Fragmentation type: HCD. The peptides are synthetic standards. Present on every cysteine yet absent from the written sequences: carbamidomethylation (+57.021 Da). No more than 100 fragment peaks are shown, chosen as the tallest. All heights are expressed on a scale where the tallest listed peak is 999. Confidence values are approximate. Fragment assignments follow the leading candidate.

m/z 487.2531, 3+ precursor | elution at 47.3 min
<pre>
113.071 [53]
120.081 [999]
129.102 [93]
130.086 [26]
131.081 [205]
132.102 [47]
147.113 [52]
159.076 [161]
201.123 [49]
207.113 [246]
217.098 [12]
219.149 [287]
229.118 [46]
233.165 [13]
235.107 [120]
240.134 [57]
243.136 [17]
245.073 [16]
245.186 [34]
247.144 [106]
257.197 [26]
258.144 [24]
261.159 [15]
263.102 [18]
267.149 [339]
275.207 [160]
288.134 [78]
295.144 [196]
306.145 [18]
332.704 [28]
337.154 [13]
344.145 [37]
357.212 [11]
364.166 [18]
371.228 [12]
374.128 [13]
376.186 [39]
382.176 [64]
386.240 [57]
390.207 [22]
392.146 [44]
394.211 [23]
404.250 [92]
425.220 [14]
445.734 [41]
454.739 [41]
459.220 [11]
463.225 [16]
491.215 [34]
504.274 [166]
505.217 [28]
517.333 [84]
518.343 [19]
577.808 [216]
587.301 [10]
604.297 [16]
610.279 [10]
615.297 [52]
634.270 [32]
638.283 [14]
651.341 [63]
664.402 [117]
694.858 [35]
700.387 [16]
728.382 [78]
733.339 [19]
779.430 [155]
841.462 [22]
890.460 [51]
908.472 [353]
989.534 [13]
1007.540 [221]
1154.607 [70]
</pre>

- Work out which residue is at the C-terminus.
  It is lysine (K).

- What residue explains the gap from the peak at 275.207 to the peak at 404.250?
  The observed gap, 129.043, agrees with the residue mass of glutamate (E), 129.043.

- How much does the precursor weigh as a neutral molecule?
  The neutral mass is 1458.737 Da, from (m/z − 1.00728) × 3.

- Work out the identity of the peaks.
  m/z 147.113: y1 +K
m/z 275.207: y2 +K
m/z 404.250: y3 +E
m/z 517.333: y4 +L
m/z 664.402: y5 +F
m/z 332.704: y5(2+)
m/z 779.430: y6 +D
m/z 908.472: y7 +E
m/z 454.739: y7(2+)
m/z 1007.540: y8 +V
m/z 504.274: y8(2+)
m/z 1154.607: y9 +F
m/z 577.808: y9(2+)
m/z 651.341: y10(2+) +F
m/z 694.858: y11(2+) +S
m/z 159.076: b2 +AS
m/z 306.145: b3 +F
m/z 129.102: y1-H2O
m/z 130.086: y1-NH3
m/z 257.197: y2-H2O
m/z 386.240: y3-H2O
m/z 890.460: y7-H2O
m/z 445.734: y7-H2O(2+)
m/z 989.534: y8-H2O
m/z 288.134: b3-H2O
m/z 131.081: a2
m/z 201.123: int. VE-CO
m/z 207.113: int. SF-CO
m/z 217.098: int. SF-H2O
m/z 219.149: int. FV-CO
m/z 229.118: int. VE
m/z 233.165: int. FL-CO
m/z 235.107: int. SF
m/z 240.134: int. EK-H2O
m/z 243.136: int. LE
m/z 247.144: int. FV
m/z 258.144: int. EK
m/z 261.159: int. FL
m/z 263.102: int. DF
m/z 267.149: int. FF-CO
m/z 295.144: int. FF
m/z 344.145: int. VED
m/z 364.166: int. SFF-H2O
m/z 371.228: int. LEK
m/z 376.186: int. FVE
m/z 382.176: int. SFF
m/z 392.146: int. EDF
m/z 394.211: int. FFV
m/z 491.215: int. FVED
m/z 120.081: immonium F

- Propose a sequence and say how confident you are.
  * ASFFVEDFLEKK, high

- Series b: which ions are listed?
  b2 and b3.

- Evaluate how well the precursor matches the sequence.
  Error -1.4 ppm vs. calculated m/z 487.2538.

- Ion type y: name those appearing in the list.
  y1, y2, y3, y4, y5, y6, y7, y8, y9, y10 and y11.

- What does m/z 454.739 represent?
  m/z 454.739 corresponds to y7(2+), i.e. the last 7 residues (EDFLEKK), charge 2+.